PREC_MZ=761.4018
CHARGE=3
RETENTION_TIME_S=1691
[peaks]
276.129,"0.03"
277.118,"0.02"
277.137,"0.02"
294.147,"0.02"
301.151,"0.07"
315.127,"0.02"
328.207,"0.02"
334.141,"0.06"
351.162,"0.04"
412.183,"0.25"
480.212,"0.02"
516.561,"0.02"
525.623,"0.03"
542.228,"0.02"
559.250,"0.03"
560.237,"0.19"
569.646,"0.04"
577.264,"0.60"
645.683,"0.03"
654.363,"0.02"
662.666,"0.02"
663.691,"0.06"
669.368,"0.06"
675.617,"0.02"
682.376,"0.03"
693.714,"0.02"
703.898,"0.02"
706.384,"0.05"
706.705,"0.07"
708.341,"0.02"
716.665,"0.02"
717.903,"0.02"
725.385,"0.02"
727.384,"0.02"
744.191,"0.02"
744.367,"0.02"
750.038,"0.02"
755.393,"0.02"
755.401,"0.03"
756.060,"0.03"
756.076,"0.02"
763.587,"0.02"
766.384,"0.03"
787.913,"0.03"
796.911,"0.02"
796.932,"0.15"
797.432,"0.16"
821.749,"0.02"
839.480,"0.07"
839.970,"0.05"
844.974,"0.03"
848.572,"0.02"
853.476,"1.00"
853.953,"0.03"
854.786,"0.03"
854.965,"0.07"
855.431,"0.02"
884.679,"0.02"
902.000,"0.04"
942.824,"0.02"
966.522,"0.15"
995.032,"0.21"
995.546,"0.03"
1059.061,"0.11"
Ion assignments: y2+ at 294.147 | y3+ at 351.162 | y4+ at 480.212 | y5+ at 577.264 | b3+ at 334.141 | b11++ at 682.376 | b12++ at 717.903 | b14++ at 796.932 | b15++ at 853.476 | b16++ at 902.000 | b17++ at 966.522 | b18++ at 995.032 | b19++ at 1059.061 | y2-NH3+ at 277.118 | y5-H2O+ at 559.250 | y5-NH3+ at 560.237 | y7-NH3+ at 744.367 | parent-H2O+++ at 755.401 | internal PEGQ at 412.183 | b14++ iso1 at 797.432
Suggested sequence: ADFKQRYKVLNASAIPEGQF [0.90]
Calculated monoisotopic mass: 2281.1855 Da
Precursor error: -0.9 ppm
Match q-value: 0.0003
Order taken from the database: A1-F3, K4-N11, S13-A14

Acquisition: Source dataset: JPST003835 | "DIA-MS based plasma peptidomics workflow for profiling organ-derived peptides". Sample from Mus musculus. Sample details: material: muscle; extract: endogenous peptide extract. No protease step here; the peptides were measured undigested. The instrument was timsTOF HT.